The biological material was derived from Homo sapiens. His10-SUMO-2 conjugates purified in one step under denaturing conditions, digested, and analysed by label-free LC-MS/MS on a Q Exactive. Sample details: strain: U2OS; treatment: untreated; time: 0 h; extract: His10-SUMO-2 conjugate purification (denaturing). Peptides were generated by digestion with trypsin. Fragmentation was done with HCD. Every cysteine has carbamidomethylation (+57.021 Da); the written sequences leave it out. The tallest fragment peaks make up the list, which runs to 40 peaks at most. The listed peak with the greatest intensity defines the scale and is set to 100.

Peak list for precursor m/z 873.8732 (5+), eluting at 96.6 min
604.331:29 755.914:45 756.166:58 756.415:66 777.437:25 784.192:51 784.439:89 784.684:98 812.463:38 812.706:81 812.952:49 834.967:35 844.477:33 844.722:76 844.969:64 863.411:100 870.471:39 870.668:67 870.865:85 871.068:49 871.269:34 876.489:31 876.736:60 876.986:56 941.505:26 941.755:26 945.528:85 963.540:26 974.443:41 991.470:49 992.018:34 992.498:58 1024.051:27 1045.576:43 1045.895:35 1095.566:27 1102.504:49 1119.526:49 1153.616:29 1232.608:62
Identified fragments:
| m/z | ion |
|---|---|
| 863.411 | y8 |
| 945.528 | b26 3+ |
| 870.865 | precursor-NH3 5+ 2nd isotope |
| 870.668 | precursor-NH3 5+ isotope |
| 1232.608 | y11 |
| 1102.504 | y10-NH3 |
| 1119.526 | y10 |
| 871.068 | precursor-NH3 5+ 3rd isotope |
| 991.470 | y9 |
| 974.443 | y9-NH3 |
| 870.471 | precursor-NH3 5+ |
| 834.967 | b15 2+ |
| 604.331 | y5 |
| 963.540 | b18 2+ |
Match: [Carbamyl]-AFLANRRISQAVVAQVTGISQSRISHWLLQQGSDLSEQK (prob. 60%)
Precursor neutral mass: 4364.330 Da